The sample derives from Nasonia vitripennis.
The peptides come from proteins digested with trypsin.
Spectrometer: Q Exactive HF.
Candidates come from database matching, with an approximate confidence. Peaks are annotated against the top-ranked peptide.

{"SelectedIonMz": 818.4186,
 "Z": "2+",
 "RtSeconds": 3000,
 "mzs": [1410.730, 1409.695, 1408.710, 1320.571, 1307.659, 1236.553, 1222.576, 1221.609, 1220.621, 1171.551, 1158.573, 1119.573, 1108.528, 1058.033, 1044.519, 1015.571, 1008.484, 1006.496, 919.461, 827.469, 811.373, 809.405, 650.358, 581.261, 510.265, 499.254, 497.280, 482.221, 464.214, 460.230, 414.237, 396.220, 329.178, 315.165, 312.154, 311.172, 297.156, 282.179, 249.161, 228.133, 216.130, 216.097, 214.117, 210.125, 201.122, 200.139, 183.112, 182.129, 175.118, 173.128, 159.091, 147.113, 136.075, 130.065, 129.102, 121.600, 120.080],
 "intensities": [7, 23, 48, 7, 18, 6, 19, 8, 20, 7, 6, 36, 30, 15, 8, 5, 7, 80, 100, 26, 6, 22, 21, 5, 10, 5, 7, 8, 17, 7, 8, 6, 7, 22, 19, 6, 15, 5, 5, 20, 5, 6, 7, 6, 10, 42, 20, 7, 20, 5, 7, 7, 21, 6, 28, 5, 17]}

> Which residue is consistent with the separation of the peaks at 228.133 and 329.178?
gap=101.045; residue=threonine (T); residue mass=101.048

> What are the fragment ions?
175.118 -> y1; 650.358 -> y5; 919.461 -> y8; 460.230 -> y8 2+; 1006.496 -> y9; 1119.573 -> y10; 1220.621 -> y11; 1307.659 -> y12; 1408.710 -> y13; 228.133 -> b2; 329.178 -> b3; 210.125 -> b2-H2O; 311.172 -> b3-H2O; 312.154 -> b3-NH3; 499.254 -> b5-H2O; 200.139 -> a2; 809.405 -> p-H2O 2+; 173.128 -> internal-VT-CO; 183.112 -> internal-VT-H2O; 201.122 -> internal-VT; 136.075 -> imm(Y)

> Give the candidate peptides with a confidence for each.
QVTSTLSPGDQLYAR 99%